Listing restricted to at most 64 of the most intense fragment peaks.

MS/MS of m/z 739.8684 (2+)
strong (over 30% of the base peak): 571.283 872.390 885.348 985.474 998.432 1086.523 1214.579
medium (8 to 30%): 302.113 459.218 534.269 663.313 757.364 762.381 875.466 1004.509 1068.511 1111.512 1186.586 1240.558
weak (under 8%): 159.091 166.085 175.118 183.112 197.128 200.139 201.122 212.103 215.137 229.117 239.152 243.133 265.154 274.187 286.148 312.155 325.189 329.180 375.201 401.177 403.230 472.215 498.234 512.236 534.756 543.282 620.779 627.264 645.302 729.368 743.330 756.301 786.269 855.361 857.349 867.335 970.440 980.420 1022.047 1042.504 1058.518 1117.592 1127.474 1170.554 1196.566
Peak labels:
y1+ +F 166.085
y2+ +V 265.154
b2+ +RE 286.148
b3+ +D 401.177
b4+ +A 472.215
b5+ +V 571.283
b6+ +W 757.364
b7+ +D 872.390
b8+ +L 985.474
b9+ +T 1086.523
b10+ +Q 1214.579
y3-H2O+ 375.201
b7-NH3+ 855.361
b9-H2O+ 1068.511
b9-H2O++ 534.756
b10-H2O+ 1196.566
a6+ 729.368
a10+ 1186.586
LT-H2O internal 197.128
DL-CO internal 201.122
LT internal 215.137
DL internal 229.117
WD internal 302.113
TQV internal 329.180
immonium W 159.091
Peptide call: REDAVWDLTQVF
Confidence in the match: confident
Formula: C67H99N17O21
Theoretical neutral mass: 1477.7201 Da
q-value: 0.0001
Organism: Staphylococcus aureus
Cleavage: one end was not made by the enzyme

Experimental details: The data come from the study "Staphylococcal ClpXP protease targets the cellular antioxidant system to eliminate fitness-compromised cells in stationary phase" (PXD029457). The sample under study is from Staphylococcus aureus. Enzyme used for proteolysis: trypsin. Measured on Orbitrap Fusion Lumos.